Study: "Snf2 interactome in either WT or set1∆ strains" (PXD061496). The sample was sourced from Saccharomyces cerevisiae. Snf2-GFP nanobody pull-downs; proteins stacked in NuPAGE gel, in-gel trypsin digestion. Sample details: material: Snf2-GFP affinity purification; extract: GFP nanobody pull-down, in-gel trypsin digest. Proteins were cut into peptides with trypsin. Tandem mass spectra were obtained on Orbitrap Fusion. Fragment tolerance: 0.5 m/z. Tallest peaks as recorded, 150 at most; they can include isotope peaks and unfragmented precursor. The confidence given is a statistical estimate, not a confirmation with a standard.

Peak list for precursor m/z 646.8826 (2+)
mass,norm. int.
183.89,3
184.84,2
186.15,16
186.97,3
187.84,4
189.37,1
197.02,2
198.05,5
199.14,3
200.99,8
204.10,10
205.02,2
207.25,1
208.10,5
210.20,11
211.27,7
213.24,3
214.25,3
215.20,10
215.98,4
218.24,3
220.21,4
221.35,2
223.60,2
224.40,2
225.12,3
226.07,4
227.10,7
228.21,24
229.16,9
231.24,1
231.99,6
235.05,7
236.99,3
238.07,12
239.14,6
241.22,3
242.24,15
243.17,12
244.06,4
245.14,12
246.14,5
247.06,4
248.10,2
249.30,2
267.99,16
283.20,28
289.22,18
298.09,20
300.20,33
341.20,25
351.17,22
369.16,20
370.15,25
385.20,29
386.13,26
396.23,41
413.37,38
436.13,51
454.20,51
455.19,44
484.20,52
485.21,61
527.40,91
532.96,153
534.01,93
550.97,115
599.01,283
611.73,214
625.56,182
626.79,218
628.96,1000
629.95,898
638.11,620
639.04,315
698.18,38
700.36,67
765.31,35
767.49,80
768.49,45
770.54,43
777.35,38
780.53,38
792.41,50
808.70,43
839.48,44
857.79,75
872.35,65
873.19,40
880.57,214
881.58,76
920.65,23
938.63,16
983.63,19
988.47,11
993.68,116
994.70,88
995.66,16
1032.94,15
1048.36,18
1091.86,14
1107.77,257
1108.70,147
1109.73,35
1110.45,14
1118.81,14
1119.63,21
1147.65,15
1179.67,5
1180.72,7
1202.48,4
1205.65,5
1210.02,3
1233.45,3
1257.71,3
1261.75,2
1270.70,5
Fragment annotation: 454.20 y4, 767.49 y7 +LSI, 880.57 y8 +L, 993.68 y9 +I, 1107.77 y10 +N, 300.20 b2 +K[Carbamidomethyl]N, 413.37 b3 +I, 839.48 b7, 283.20 b2-NH3, 396.23 b3-NH3, 638.11 precursor-H2O^2+, 768.49 y7 isotope, 881.58 y8 isotope, 994.70 y9 isotope, 1108.70 y10 isotope
Assignment: K[Carbamidomethyl]NILLSIGSYK
Conf.: uncertain
Also possible: [Carbamidomethyl]-KNILLSIGSYK [outside chance]
Same sequence; the site is what is uncertain.
Protein match: Multifunctional protein URA2 (URA2, P07259); Location: 1361-1371